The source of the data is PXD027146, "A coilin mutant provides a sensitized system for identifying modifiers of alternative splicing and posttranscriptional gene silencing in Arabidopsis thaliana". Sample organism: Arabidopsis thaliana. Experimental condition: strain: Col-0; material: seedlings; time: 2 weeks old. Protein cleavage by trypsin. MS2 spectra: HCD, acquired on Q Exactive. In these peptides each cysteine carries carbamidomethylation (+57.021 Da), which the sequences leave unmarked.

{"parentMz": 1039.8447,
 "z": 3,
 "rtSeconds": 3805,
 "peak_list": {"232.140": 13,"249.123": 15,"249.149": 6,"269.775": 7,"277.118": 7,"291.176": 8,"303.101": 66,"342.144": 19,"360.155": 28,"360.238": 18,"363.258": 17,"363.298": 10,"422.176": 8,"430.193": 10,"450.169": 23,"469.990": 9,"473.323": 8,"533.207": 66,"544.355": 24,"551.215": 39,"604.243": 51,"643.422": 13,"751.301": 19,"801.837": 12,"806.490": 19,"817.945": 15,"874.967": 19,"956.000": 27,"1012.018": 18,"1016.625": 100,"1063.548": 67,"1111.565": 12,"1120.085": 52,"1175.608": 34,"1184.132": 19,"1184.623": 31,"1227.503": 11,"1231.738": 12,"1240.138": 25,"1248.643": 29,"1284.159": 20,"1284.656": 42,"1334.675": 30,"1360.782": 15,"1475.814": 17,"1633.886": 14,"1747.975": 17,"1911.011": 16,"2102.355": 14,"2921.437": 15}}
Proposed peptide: (ac)-MEFTAEQLSQYNGTDESKPIYVAIKGR [confident]
Elemental formula: C137H213N35O46S
Explained intensity: 78%
Bond coverage: 19 of 26
From protein: Probable steroid-binding protein 3 (MP3, Q9SK39)
Ion assignments:
y2	232.14
internal-FT	249.12
internal-EF	277.12
b2	303.10
y3	360.24
a3	422.18
internal-TAEQ	430.19
b3	450.17
y4	473.32
b4-18	533.21
y5	544.36
b4	551.22
b5-18	604.24
y6	643.42
b6	751.30
y7	806.49
y17^2+	956.00
y9	1016.63
y19^2+	1063.55
y20-17^2+	1111.57
y20^2+	1120.09
y21-17^2+	1175.61
y21^2+	1184.13
y11	1231.74
y22-17^2+	1240.14
y22^2+	1248.64
y23^2+	1284.16
y23^2+ isotope	1284.66
y24^2+	1334.68
y12	1360.78
y13	1475.81
y15	1633.89
y17	1911.01